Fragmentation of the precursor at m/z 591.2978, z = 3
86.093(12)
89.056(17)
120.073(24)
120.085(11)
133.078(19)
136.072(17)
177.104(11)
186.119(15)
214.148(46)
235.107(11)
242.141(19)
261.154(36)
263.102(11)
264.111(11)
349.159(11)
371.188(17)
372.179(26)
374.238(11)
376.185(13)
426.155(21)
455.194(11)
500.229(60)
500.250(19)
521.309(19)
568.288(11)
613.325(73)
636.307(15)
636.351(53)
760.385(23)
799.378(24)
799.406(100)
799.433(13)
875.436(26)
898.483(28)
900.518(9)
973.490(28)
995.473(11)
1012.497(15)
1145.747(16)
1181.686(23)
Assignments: 261.154 (y_2), 374.238 (y_3), 521.309 (y_4), 799.406 (y_6), 898.483 (y_7), 1012.497 (y_8), 371.188 (b_3), 500.229 (b_4), 613.325 (b_5), 760.385 (b_6), 973.490 (b_8), 995.473 (y_8-NH3), 235.107 (internal-DF-CO), 263.102 (internal-DF), 376.185 (internal-DFL)
Potential peptides:
#1 [Carbamidomethyl]-ALEELFNVYDFLNK	0.75
Precursor neutral mass: 1770.872 Da

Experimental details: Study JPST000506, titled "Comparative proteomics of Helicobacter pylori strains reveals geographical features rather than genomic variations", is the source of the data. Conditions of this sample: organism: Helicobacter pylori. The protease here was trypsin.